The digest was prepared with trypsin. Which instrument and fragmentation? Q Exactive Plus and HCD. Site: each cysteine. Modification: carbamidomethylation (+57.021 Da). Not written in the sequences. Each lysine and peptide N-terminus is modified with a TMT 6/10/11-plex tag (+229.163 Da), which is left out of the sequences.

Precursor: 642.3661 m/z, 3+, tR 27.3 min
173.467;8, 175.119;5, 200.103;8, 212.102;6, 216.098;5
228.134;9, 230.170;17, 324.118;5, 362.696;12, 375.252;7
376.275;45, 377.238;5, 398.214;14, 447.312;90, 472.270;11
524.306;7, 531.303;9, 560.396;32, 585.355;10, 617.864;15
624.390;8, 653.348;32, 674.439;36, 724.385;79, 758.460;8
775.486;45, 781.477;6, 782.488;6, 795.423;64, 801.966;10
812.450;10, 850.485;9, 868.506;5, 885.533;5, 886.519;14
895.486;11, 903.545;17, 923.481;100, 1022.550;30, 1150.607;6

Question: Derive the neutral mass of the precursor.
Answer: M = (m/z − 1.00728) × 3 = 1924.076 Da.

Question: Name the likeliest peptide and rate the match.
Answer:
* FFEAAQVQTNLAK - 99%

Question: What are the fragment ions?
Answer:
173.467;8 none, 175.119;5 none, 200.103;8 internal AQ, 212.102;6 none, 216.098;5 internal TN
228.134;9 internal QV, 230.170;17 cleaved tag, 324.118;5 none, 362.696;12 none, 375.252;7 none
376.275;45 y1+, 377.238;5 b1+, 398.214;14 none, 447.312;90 y2+, 472.270;11 none
524.306;7 b2+, 531.303;9 none, 560.396;32 y3+, 585.355;10 none, 617.864;15 none
624.390;8 none, 653.348;32 b3+, 674.439;36 y4+, 724.385;79 b4+, 758.460;8 y5-NH3+
775.486;45 y5+, 781.477;6 none, 782.488;6 none, 795.423;64 b5+, 801.966;10 none
812.450;10 none, 850.485;9 none, 868.506;5 none, 885.533;5 y6-H2O+, 886.519;14 y6-NH3+
895.486;11 a6+, 903.545;17 y6+, 923.481;100 b6+, 1022.550;30 b7+, 1150.607;6 b8+

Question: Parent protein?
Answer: Nucleoporin NUP170 (NUP170, G0S7B6, Chaetomium thermophilum), residues 1056 to 1068.

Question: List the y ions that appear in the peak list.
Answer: y1, y2, y3, y4, y5 and y6.

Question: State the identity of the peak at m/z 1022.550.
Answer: The peak at m/z 1022.550 belongs to b7+, i.e. the first 7 residues (FFEAAQV), charge 1+.

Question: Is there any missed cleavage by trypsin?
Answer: No missed cleavages.